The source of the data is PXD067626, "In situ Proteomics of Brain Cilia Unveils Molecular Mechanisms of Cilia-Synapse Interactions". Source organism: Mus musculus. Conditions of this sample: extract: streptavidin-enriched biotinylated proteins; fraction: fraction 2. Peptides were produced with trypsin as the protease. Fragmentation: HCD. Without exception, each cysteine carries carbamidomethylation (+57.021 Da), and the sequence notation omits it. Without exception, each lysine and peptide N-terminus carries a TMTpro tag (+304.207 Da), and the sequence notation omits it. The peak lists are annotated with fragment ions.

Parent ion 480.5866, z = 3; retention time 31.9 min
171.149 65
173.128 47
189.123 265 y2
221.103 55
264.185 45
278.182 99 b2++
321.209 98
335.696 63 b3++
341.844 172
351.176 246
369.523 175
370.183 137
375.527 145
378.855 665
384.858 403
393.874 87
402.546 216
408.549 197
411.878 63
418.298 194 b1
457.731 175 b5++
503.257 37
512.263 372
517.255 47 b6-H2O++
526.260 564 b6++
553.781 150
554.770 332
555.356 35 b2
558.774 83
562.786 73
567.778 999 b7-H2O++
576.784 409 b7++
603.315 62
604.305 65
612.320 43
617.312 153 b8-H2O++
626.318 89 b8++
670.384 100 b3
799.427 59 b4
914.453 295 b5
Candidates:
1. LHDEDHTVVA, probability 0.99
Monoisotopic mass: 1438.7377 Da
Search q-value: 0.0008
Termini: one end was not made by the enzyme
Order not fixed by the main ion series: V9-A10